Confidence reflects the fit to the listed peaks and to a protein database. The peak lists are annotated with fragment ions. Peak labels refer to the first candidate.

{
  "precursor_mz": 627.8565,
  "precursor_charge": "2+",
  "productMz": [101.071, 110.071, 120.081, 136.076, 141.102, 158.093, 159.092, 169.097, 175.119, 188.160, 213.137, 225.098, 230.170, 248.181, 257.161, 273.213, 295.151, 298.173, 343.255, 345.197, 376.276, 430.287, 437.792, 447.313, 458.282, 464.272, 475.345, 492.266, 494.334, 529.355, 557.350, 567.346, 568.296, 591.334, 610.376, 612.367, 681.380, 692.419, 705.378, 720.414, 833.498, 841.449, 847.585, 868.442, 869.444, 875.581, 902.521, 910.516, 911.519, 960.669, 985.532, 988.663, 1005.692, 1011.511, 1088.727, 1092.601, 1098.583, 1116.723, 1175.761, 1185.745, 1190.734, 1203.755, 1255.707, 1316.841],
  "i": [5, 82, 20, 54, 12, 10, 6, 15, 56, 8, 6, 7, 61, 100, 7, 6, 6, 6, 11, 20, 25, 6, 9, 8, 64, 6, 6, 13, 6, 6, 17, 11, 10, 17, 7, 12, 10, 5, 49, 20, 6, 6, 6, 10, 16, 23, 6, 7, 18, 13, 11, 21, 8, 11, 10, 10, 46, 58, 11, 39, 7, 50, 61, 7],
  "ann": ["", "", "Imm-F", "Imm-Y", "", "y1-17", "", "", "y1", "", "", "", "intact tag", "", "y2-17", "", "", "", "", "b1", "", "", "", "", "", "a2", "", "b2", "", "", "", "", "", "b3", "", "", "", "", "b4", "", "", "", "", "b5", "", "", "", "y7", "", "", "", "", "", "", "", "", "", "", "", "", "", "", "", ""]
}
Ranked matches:
- (tmt)-DFVNYLVR: 0.99
PTMs: a TMT 6/10/11-plex tag on the N-terminus; Elemental formula: C56[13C]4H92N13[15N]O15; Precursor mass error: +1.1 ppm; Explained intensity: 26%; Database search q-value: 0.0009; Protein match: ATP-dependent RNA helicase A (DHX9, Q08211); Position in protein: 64-71; Organism: Homo sapiens; Precursor neutral mass: 1253.698 Da

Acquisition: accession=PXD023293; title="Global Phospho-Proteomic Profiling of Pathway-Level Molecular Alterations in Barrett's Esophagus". Sample source (organism): Homo sapiens. Sample details: material: esophageal biopsy; multiplexed: Barrett's esophagus, paired adjacent normal and non-Barrett's control biopsies. Digest: trypsin. What were the spectra measured on? Q Exactive HF-X. Where isotope peaks gave a fragment's charge, it was converted to its singly charged m/z.